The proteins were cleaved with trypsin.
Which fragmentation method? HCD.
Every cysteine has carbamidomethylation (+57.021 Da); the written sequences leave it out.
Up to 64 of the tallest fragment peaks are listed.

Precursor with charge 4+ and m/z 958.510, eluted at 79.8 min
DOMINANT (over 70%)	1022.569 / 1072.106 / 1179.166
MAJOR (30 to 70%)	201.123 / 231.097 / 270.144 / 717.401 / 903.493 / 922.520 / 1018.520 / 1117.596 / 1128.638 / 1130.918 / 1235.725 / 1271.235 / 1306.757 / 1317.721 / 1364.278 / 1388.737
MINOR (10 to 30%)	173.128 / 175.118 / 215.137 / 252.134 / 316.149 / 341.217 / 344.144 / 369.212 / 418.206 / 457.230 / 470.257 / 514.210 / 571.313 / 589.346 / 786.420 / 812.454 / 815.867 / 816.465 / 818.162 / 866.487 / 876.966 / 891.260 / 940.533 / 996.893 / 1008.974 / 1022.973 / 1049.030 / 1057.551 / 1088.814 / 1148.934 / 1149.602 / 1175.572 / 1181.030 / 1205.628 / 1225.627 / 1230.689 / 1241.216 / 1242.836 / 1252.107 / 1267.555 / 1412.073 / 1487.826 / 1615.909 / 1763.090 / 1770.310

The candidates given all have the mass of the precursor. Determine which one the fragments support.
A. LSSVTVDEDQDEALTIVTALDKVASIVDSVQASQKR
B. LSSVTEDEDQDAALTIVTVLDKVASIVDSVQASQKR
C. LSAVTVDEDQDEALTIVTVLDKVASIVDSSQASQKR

Answer: B (LSSVTEDEDQDAALTIVTVLDKVASIVDSVQASQKR).

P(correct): 0.99
Fragment annotation: y1 at 175.118, y5 at 589.346, y6 at 717.401, y7 at 816.465, y8 at 903.493, y9 at 1018.520, y10 at 1117.596, y11 at 1230.689, y12 at 1317.721, y13 at 1388.737, y14 at 1487.826, y15 at 1615.909, y17++ at 922.520, y19++ at 1022.569, y20++ at 1072.106, y21++ at 1128.638, y22++ at 1179.166, y23++ at 1235.725, y24++ at 1271.235, y25++ at 1306.757, y26++ at 1364.278, y32+++ at 1148.934, b2 at 201.123, b3-H2O at 270.144, b4-H2O at 369.212, b5-H2O at 470.257, a2 at 173.128, internal LT at 215.137, internal TE at 231.097